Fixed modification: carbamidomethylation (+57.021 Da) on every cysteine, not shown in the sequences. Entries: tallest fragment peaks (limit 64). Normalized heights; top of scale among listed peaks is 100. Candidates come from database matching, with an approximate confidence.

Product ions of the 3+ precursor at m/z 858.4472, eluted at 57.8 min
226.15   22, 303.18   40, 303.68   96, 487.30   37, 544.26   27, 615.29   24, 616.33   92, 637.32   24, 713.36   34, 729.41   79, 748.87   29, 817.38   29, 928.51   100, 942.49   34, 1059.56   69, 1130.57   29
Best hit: SDLDLAKAQSELATAMAQLEAIQR, probability 65%; or SDIDLAKAQSELATAMAQLEAIQR, probability 25%
These differ only by I and L, which have the same mass.
Identified fragments for the first candidate: 928.51 -> y_8, 616.33 -> y_5, 729.41 -> y_6, 1059.56 -> y_9, 303.18 -> y_2, 487.30 -> y_4, 713.36 -> b_14-18^2, 942.49 -> b_9, 748.87 -> b_15-18^2, 544.26 -> b_5, 615.29 -> b_6

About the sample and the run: Sample organism: Burkholderia sp. H5.7(2011). Conditions of this sample: strain: SRS-46; genome: SAMN08567954; material: cells; treatment: untreated (no uranium); dose: 0 µM uranium; time: 1 day; medium: 4 M medium with 0.04% yeast extract. Digestion protease: trypsin. Mass spectrometer used: Q Exactive.